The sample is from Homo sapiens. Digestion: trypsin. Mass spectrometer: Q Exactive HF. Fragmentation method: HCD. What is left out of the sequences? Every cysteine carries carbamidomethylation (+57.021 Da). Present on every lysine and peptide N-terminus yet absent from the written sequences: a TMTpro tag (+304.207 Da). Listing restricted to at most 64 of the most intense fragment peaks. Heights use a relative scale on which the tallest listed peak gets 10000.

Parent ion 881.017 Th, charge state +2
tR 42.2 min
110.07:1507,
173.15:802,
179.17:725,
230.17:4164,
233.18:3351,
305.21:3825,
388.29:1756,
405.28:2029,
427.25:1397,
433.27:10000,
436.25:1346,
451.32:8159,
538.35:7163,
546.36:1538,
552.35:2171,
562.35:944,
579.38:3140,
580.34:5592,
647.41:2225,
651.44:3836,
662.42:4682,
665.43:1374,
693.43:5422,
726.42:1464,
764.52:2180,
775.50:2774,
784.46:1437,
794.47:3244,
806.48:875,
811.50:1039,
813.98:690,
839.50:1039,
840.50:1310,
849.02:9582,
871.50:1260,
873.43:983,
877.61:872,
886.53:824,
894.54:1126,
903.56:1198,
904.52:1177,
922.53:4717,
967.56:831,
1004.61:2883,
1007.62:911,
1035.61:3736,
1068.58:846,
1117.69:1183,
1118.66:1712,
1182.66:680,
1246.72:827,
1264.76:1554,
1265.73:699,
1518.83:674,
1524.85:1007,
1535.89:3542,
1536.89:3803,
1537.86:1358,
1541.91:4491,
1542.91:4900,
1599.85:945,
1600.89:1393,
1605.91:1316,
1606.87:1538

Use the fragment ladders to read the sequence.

Neutral precursor mass: 1760.019 Da, from m/z 881.017 at charge 2+.

The y-ion series, read from the C-terminus, with a start of 19.018 (water plus a proton):
y1 451.32: +432.30 = K(+304.21)
y2 579.38: +128.06 = Q
y3 726.42: +147.04 = M(+15.99)
y4 839.50: +113.08 = L/I
y5 967.56: +128.06 = Q
Going from the last y ion to the whole peptide (MH+): 793.47 = a gap (residues unknown)

The b series is read from the N-terminus and starts from a proton (1.007):
b1 433.27: +432.26 = Q with the terminal +304.21
b2 580.34: +147.07 = F
b3 693.43: +113.09 = L/I
b4 794.47: +101.04 = T
b5 922.53: +128.06 = Q
b6 1035.61: +113.08 = L/I
b7 1182.66: +147.05 = M(+15.99)
The whole peptide (MH+ - H2O) lies 560.36 above the last b ion, matching a gap consistent with K(+304.21) + Q

The match is QFLTQLM(+15.99)QK (calculated mass 1760.015 Da). Telling L from I takes more than these masses.

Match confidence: 99%
Annotated peaks:
  451.32 y1
  579.38 y2
  726.42 y3
  839.50 y4
  967.56 y5
  433.27 b1
  580.34 b2
  693.43 b3
  794.47 b4
  922.53 b5
  1035.61 b6
  1182.66 b7
  562.35 y2-NH3
  662.42 y3-CH4SO
  775.50 y4-CH4SO
  903.56 y5-CH4SO
  1004.61 y6-CH4SO
  1117.69 y7-CH4SO
  1264.76 y8-CH4SO
  904.52 b5-H2O
  1118.66 b7-CH4SO
  1246.72 b8-CH4SO
  405.28 a1
  552.35 a2
  665.43 a3
  894.54 a5
  1007.62 a6
  849.02 p-CH4SO^2
  305.21 intact tag